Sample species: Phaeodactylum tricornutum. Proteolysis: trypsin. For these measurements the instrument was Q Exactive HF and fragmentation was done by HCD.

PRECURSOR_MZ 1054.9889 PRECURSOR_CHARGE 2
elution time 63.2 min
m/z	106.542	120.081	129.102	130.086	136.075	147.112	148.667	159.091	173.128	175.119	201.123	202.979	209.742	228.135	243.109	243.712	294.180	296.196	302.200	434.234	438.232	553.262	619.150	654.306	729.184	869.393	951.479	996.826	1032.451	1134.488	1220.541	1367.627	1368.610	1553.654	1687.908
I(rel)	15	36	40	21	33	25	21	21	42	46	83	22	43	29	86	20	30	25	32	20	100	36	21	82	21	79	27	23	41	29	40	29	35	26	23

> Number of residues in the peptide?
19 residues in total.

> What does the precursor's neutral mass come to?
Applying (m/z − 1.00728) × 2 yields 2107.963 Da.

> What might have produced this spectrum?
* ISLNQGEFSTYSQTDGSFK (prob. 99%)

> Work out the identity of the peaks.
y1 (147.112), y2 (294.180), y4 (438.232), y5 (553.262), y6 (654.306), y8 (869.393), y9 (1032.451), y11 (1220.541), y12 (1367.627), y14 (1553.654), b2 (201.123), y1-H2O (129.102), y1-NH3 (130.086), b3-H2O (296.196), a2 (173.128), LN internal (228.135), NQ internal (243.109), imm(F) (120.081), imm(Y) (136.075)